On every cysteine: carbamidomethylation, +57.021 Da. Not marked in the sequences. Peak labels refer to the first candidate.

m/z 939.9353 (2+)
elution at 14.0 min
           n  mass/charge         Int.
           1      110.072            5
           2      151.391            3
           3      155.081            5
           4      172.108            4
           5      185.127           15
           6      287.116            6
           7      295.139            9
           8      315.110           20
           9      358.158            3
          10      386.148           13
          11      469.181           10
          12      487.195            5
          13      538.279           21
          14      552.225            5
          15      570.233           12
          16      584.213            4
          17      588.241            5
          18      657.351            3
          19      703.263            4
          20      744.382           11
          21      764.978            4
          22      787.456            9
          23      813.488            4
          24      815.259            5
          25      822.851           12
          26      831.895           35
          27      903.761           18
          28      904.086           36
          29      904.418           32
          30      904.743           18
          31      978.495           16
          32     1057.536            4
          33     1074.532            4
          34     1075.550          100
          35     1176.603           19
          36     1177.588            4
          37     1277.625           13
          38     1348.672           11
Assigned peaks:
y1 +R[Label:13C(6)15N(4)] 185.127
y6 657.351
y7 +S 744.382
y9 +PH 978.495
y10 +P 1075.550
y10 2+ 538.279
y11 +T 1176.603
y12 +T 1277.625
y13 +A 1348.672
y16 2+ +PGC 831.895
b7 703.263
y10-H2O 1057.536
b6-H2O 584.213
int(PG) 155.081
int(PGC) 315.110
int(PGCA) 386.148
int(PGCAT) 487.195
int(PGCATT) 588.241
imm H 110.072
Candidate peptides:
* DTPGCATTPPHSQASSVR[Label:13C(6)15N(4)]: 0.99
Modifications: a heavy SILAC label on R18 | Mass error: -0.3 ppm | Backbone bonds with an ion: 9 of 17 | Order not fixed by the main ion series: D1-T2, P3-C5, P10-H11, Q13-V17

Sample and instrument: organism=Homo sapiens. Experimental condition: strain: HEK293T; material: nuclear extract pull-down; extract: mononucleosome pull-down, in-gel digest; bait: H2AK119ub1 mononucleosome and unmodified H2A mononucleosome mixed. Digestion: trypsin. The measurements used Q Exactive as the mass spectrometer and HCD for fragmentation.